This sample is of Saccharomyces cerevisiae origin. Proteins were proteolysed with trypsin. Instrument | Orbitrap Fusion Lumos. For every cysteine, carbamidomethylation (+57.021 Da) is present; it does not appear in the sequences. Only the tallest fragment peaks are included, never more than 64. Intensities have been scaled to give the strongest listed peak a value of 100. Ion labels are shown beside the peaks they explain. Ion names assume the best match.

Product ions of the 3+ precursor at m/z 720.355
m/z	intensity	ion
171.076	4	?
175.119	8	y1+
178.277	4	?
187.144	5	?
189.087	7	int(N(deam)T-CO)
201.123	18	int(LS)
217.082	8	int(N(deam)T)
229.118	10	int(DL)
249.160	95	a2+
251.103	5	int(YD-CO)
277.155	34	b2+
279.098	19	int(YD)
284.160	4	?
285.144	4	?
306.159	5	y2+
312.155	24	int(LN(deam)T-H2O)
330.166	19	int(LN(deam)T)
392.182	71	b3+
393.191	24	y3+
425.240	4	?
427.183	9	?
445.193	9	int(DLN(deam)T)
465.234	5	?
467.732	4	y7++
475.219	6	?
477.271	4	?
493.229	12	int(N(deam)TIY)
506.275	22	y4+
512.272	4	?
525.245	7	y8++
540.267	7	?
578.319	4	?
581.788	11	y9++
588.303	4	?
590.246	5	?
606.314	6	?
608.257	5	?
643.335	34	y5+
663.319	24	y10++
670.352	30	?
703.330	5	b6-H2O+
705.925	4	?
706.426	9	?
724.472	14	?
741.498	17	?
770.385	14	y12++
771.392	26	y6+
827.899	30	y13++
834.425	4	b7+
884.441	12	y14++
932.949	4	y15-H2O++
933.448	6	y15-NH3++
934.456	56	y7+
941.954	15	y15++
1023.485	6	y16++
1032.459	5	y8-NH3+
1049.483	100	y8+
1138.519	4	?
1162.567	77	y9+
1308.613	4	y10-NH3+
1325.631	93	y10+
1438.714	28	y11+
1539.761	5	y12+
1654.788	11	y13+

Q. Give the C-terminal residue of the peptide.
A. It is arginine (R).

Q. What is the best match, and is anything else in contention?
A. {"IYDLN(deam)TIYIDYQHLSMR": "99%"}

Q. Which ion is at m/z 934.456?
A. Ion: y7+. m/z: 934.456. Corresponds to the last 7 residues (YQHLSMR), charge 1+.

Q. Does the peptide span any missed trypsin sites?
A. Missed sites: 0.

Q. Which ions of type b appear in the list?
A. b2, b3 and b7.

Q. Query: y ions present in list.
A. y1, y2, y3, y4, y5, y6, y7, y8, y9, y10, y11, y12, y13, y14, y15 and y16.